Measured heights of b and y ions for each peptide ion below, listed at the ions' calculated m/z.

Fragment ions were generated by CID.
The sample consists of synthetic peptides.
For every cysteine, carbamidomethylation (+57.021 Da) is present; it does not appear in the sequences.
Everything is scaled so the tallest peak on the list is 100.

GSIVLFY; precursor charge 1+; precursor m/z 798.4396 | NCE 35
258.145(3.0) (b3)
329.150(5.0) (y2)
357.213(9.0) (b4)
442.234(14.0) (y3)
470.297(34.0) (b5)
541.302(3.0) (y4)
617.366(100.0) (b6)

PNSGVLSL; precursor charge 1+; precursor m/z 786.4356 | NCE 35
299.135(24.0) (b3)
332.218(3.0) (y3)
356.156(13.0) (b4)
455.225(66.0) (b5)
488.308(2.0) (y5)
568.309(100.0) (b6)
575.340(14.0) (y6)
655.341(55.0) (b7)
689.383(4.0) (y7)

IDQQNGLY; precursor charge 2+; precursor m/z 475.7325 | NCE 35
182.081(73.8) (y1)
466.230(44.3) (y4)
656.300(13.1) (b6)
769.384(100.0) (b7)
837.374(44.3) (y7)

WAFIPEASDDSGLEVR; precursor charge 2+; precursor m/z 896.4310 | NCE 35
258.124(2.0) (b2)
403.230(1.0) (y3)
405.192(28.0) (b3)
518.276(16.0) (b4)
573.336(1.0) (y5)
637.797(12.0) (y12 2+)
660.367(4.0) (y6)
694.339(4.0) (y13 2+)
744.372(1.0) (b6)
767.873(3.0) (y14 2+)
775.394(2.0) (y7)
815.409(3.0) (b7)
977.453(6.0) (y9)
1048.491(3.0) (y10)
1132.495(1.0) (b10)
1177.533(1.0) (y11)
1274.586(100.0) (y12)
1276.548(16.0) (b12)
1387.670(4.0) (y13)
1389.632(2.0) (b13)
1534.738(2.0) (y14)

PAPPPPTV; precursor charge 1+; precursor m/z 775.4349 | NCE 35
413.239(6.0) (y4)
510.292(4.0) (y5)
607.345(100.0) (y6)
658.356(2.0) (b7)

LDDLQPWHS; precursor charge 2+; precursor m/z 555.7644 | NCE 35
229.118(5.0) (b2)
243.109(2.0) (y2)
344.145(12.0) (b3)
384.195(1.0) (y6 2+)
429.188(11.0) (y3)
441.709(3.0) (y7 2+)
457.229(12.0) (b4)
499.222(3.0) (y8 2+)
503.243(9.0) (b8 2+)
526.241(100.0) (y4)
585.288(50.0) (b5)
654.299(12.0) (y5)
682.341(2.0) (b6)
767.383(6.0) (y6)
868.420(2.0) (b7)
882.410(13.0) (y7)
997.437(2.0) (y8)

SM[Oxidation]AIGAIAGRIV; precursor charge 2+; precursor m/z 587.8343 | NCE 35
231.170(6.0) (y2)
235.075(8.0) (b2)
306.112(18.0) (b3)
387.271(6.0) (y3)
419.196(21.0) (b4)
444.293(42.0) (y4)
470.801(11.0) (y10 2+)
472.753(100.0) (b10 2+)
476.217(4.0) (b5)
515.330(94.0) (y5)
529.295(86.0) (b11 2+)
544.318(3.0) (y11 2+)
547.254(11.0) (b6)
628.414(25.0) (y6)
660.339(24.0) (b7)
699.451(9.0) (y7)
731.376(26.0) (b8)
756.473(65.0) (y8)
788.397(5.0) (b9)
869.557(13.0) (y9)
940.594(15.0) (y10)
944.498(28.0) (b10)
1057.582(2.0) (b11)

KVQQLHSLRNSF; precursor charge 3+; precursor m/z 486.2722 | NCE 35
166.086(8.2) (y1)
228.171(2.7) (b2)
242.648(2.7) (b4 2+)
253.118(2.7) (y2)
356.229(4.1) (b3)
367.161(1.4) (y3)
367.719(9.6) (b6 2+)
411.235(9.6) (b7 2+)
430.722(31.5) (y7 2+)
467.777(13.7) (b8 2+)
523.262(8.2) (y4)
545.828(11.0) (b9 2+)
551.294(4.1) (y9 2+)
597.372(21.9) (b5)
602.849(4.1) (b10 2+)
615.323(26.0) (y10 2+)
636.346(15.1) (y5)
646.365(27.4) (b11 2+)
664.857(100.0) (y11 2+)
723.378(37.0) (y6)
734.431(4.1) (b6)
860.437(5.5) (y7)

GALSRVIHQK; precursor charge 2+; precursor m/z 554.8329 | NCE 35
242.150(1.0) (b3)
275.171(10.0) (y2)
329.182(4.0) (b4)
412.230(23.0) (y3)
417.751(30.0) (b8 2+)
434.262(4.0) (y7 2+)
481.780(100.0) (b9 2+)
485.283(9.0) (b5)
490.804(55.0) (y8 2+)
525.314(14.0) (y4)
526.322(8.0) (y9 2+)
584.352(7.0) (b6)
624.383(4.0) (y5)
697.436(54.0) (b7)
780.484(2.0) (y6)
834.494(82.0) (b8)
867.516(5.0) (y7)
962.553(16.0) (b9)
980.600(8.0) (y8)

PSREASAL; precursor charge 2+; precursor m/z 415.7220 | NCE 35
132.102(23.0) (y1)
185.092(2.0) (b2)
203.139(17.0) (y2)
235.622(1.0) (b4 2+)
271.140(2.0) (b5 2+)
290.171(8.0) (y3)
314.656(2.0) (b6 2+)
323.680(2.0) (y6 2+)
341.193(44.0) (b3)
350.175(32.0) (b7 2+)
361.208(2.0) (y4)
470.236(2.0) (b4)
490.251(2.0) (y5)
541.273(19.0) (b5)
628.305(29.0) (b6)
646.352(3.0) (y6)
699.342(100.0) (b7)